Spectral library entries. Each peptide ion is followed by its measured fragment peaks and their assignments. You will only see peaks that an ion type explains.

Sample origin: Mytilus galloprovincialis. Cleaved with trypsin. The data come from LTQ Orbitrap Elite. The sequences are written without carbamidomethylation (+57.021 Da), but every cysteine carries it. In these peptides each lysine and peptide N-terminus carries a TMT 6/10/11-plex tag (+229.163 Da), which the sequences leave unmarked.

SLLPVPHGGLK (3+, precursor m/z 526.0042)
> 543.3705 ... 100 b3
> 603.4034 ... 63 y4
> 430.2870 ... 31 b2
> 230.1704 ... 29 cleaved tag
> 739.4923 ... 23 b5
> 110.0699 ... 19 imm(H)
> 837.5156 ... 15 y6
> 376.2763 ... 14 y1
> 711.4957 ... 13 a5
> 235.1191 ... 12 internal PH
> 515.3757 ... 10 a3
> 640.4244 ... 10 b4
> 546.3820 ... 9 y3
> 207.1240 ... 8 internal PH-CO
> 317.2029 ... 6 b1
> 402.2913 ... 6 a2
> 489.3609 ... 3 y2
> 195.0875 ... 2 internal HG
> 370.7341 ... 2 y5^2
> 289.2075 ... 1 a1
Estimated confidence: almost certain

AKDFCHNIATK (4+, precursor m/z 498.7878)
> 110.0713 ... 100 imm(H)
> 230.1698 ... 65 cleaved tag
> 548.3598 ... 52 y3
> 376.2750 ... 49 y1
> 1080.5844 ... 47 b5
> 477.3229 ... 39 y2
> 1052.5916 ... 37 a5
> 773.4897 ... 24 b3
> 920.5553 ... 20 b4
> 661.4451 ... 11 y4
> 120.0807 ... 9 imm(F)
> 301.2067 ... 8 b1
> 133.0429 ... 7 imm(C(cam))
> 775.4850 ... 6 y5
Estimated confidence: almost certain

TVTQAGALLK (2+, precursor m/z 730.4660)
> 230.1699 ... 100 cleaved tag
> 489.3583 ... 22 y2
> 1030.6387 ... 22 y8
> 858.4863 ... 20 b7
> 971.5658 ... 20 b8
> 331.2176 ... 19 b1
> 376.2759 ... 18 y1
> 787.4514 ... 17 b6
> 801.5364 ... 13 y6
> 303.2239 ... 13 a1
> 430.2874 ... 13 b2
> 659.3920 ... 12 b4
> 602.4430 ... 8 y3
> 929.6038 ... 8 y7
Estimated confidence: almost certain